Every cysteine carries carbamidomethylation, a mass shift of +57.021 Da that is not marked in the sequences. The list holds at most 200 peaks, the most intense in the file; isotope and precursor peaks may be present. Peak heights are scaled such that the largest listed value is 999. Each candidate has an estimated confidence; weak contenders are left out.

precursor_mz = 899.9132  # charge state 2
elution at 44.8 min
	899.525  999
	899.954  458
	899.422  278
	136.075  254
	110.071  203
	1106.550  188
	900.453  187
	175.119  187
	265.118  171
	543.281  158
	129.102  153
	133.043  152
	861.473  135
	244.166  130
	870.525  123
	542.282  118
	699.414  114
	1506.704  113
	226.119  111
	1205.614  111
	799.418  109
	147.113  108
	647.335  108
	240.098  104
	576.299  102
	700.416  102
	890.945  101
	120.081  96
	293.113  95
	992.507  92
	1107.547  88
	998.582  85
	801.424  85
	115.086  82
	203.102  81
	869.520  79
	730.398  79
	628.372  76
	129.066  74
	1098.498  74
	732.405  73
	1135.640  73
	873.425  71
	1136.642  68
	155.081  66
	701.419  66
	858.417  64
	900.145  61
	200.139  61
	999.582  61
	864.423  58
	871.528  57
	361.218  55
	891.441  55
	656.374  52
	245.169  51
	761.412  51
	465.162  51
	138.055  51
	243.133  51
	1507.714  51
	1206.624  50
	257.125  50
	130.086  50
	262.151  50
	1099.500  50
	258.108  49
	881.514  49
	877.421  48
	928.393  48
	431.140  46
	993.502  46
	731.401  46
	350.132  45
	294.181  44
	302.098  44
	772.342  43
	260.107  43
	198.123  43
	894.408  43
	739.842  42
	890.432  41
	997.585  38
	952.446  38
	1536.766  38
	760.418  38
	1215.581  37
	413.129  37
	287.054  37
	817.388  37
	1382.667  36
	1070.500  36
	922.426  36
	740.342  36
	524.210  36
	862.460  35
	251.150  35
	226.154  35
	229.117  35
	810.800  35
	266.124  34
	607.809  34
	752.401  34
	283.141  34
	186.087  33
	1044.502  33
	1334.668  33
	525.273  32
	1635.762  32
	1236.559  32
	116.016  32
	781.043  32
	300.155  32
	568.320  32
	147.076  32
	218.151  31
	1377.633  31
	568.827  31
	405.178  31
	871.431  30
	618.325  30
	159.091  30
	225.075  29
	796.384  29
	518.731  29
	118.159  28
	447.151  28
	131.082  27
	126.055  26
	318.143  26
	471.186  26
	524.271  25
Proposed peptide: YEGDEVNMTLATQEAK
Certainty: confident, 99%
Formula: C75H119N19O30S
Calculated monoisotopic mass: 1797.8091 Da
Precursor mass error: +1.5 ppm
Cleavages seen: 13 of 15
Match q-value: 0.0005
Precursor neutral mass: 1797.812 Da
Assignments:
147.113  y1+ +K
218.151  y2+ +A
576.299  y5+ +TQE
647.335  y6+ +A
760.418  y7+ +L
861.473  y8+ +T
992.507  y9+ +M
1106.550  y10+ +N
1205.614  y11+ +V
1334.668  y12+ +E
1506.704  y14+ +GD
1635.762  y15+ +E
293.113  b2+ +YE
350.132  b3+ +G
465.162  b4+ +D
129.102  y1-H2O+
130.086  y1-NH3+
200.139  y2-H2O+
447.151  b4-H2O+
265.118  a2+
302.098  int EGD
431.140  int EGDE
136.075  immonium Y
993.502  y9+ isotope
1107.547  y10+ isotope
1206.624  y11+ isotope
1507.714  y14+ isotope

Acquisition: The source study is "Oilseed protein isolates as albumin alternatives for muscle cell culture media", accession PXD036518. Experimental condition: organism: Brassica napus; material: rapeseed protein isolate; extract: alkaline extraction, acid precipitation, soluble at pH 7.2, ultrafiltration 3 kDa. Digestion enzyme: trypsin. Fragment spectra were generated by HCD and measured on Orbitrap Exploris 480.